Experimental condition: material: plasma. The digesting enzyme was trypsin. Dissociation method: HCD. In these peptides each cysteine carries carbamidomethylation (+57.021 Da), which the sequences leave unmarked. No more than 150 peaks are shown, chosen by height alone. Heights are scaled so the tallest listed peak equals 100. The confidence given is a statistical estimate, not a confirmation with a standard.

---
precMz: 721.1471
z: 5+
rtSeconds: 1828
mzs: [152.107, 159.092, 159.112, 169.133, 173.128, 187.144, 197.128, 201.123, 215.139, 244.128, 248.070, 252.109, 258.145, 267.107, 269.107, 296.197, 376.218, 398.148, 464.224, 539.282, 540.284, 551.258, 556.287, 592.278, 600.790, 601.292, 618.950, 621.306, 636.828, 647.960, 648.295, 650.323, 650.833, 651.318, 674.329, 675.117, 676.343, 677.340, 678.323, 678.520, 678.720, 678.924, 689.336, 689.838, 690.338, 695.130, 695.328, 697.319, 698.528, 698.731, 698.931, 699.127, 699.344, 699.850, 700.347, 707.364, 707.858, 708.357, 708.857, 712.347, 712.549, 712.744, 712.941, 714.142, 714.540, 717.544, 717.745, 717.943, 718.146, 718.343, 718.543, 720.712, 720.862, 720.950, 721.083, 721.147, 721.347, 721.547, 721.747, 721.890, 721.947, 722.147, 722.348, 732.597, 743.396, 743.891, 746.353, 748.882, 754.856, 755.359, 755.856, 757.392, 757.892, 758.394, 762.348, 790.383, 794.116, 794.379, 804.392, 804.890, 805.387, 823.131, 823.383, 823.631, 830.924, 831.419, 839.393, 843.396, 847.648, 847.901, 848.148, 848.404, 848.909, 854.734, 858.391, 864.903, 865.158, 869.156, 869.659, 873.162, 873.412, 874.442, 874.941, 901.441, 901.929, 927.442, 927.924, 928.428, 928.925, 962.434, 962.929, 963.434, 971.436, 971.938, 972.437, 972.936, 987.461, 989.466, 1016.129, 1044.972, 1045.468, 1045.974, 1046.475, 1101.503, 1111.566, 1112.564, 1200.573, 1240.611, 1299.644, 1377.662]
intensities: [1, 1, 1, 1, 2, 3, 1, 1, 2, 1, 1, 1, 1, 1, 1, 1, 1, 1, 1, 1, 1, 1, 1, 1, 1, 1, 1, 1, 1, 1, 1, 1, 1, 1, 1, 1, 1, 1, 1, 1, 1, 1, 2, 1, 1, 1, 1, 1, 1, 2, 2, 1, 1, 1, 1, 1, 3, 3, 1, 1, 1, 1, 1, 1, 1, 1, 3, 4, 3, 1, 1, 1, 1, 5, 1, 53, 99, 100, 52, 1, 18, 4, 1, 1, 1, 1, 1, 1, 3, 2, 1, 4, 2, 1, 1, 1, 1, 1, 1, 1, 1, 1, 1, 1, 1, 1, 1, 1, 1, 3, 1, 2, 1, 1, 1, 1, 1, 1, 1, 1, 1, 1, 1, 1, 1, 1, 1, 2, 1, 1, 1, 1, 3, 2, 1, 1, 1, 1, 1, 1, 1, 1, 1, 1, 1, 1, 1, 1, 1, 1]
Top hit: LTVDKSRWQEGNVFSCSVMHEALHNHYTQK
Est. probability: 0.99
Elemental formula: C156H237N47O48S2
Calculated monoisotopic mass: 3600.6991 Da
Precursor mass error: +0.0 ppm
Share of listed intensity explained: 86%
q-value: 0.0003
Residues the ladder does not order: V3-G11, T28-K30
Fragment ions:
| m/z | ion |
|---|---|
| 376.218 | y3 |
| 539.282 | y4 |
| 676.343 | y5 |
| 790.383 | y6 |
| 927.442 | y7 |
| 464.224 | y7^2 |
| 1111.566 | y9 |
| 556.287 | y9^2 |
| 1240.611 | y10 |
| 1377.662 | y11 |
| 689.336 | y11^2 |
| 754.856 | y12^2 |
| 804.392 | y13^2 |
| 847.901 | y14^2 |
| 927.924 | y15^2 |
| 618.950 | y15^3 |
| 971.436 | y16^2 |
| 647.960 | y16^3 |
| 1044.972 | y17^2 |
| 678.323 | y28^5 |
| 698.528 | y29^5 |
| 215.139 | b2 |
| 650.833 | b11^2 |
| 707.858 | b12^2 |
| 757.392 | b13^2 |
| 830.924 | b14^2 |
| 874.442 | b15^2 |
| 854.734 | b22^3 |
| 258.145 | y2-NH3 |
| 839.393 | y14-NH3^2 |
| 962.434 | y16-H2O^2 |
| 197.128 | b2-H2O |
| 296.197 | b3-H2O |
| 699.344 | b12-NH3^2 |
| 748.882 | b13-NH3^2 |
| 989.466 | b17-NH3^2 |
| 187.144 | a2 |
| 717.544 | precursor-H2O^5 |
| 717.745 | precursor-NH3^5 |
| 721.147 | precursor^5 |
| 173.128 | internal TV-CO |
| 201.123 | internal TV |
| 244.128 | internal DK |
| 248.070 | internal SC |
| 252.109 | internal HN |
| 267.107 | internal HE |
| 269.107 | internal MH |
| 398.148 | internal MHE |
| 159.092 | immonium W |
| 540.284 | y4 iso1 |
| 648.295 | y16^3 iso1 |
| 677.340 | y5 iso1 |
| 678.520 | y28^5 iso1 |
| 678.720 | y28^5 iso2 |
| 678.924 | y28^5 iso3 |
| 689.838 | y11^2 iso1 |
| 690.338 | y11^2 iso2 |
| 698.731 | y29^5 iso1 |
| 698.931 | y29^5 iso2 |
| 699.127 | y29^5 iso3 |
| 699.850 | b12-NH3^2 iso1 |
| 700.347 | b12-NH3^2 iso2 |
| 708.357 | b12^2 iso1 |
| 708.857 | b12^2 iso2 |
| 717.943 | precursor-NH3^5 iso1 |
| 718.146 | precursor-NH3^5 iso2 |
| 718.343 | precursor-NH3^5 iso3 |
| 721.347 | precursor^5 iso1 |
| 721.547 | precursor^5 iso2 |
| 721.747 | precursor^5 iso3 |
| 755.359 | y12^2 iso1 |
| 755.856 | y12^2 iso2 |
| 757.892 | b13^2 iso1 |
| 758.394 | b13^2 iso2 |
| 804.890 | y13^2 iso1 |
| 805.387 | y13^2 iso2 |
| 831.419 | b14^2 iso1 |
| 848.404 | y14^2 iso1 |
| 848.909 | y14^2 iso2 |
| 874.941 | b15^2 iso1 |
| 928.428 | y15^2 iso1 |
| 928.925 | y15^2 iso2 |
| 962.929 | y16-H2O^2 iso1 |
| 963.434 | y16-H2O^2 iso2 |
| 971.938 | y16^2 iso1 |
| 972.437 | y16^2 iso2 |
| 972.936 | y16^2 iso3 |
| 1045.468 | y17^2 iso1 |
| 1045.974 | y17^2 iso2 |
| 1046.475 | y17^2 iso3 |
| 1112.564 | y9 iso1 |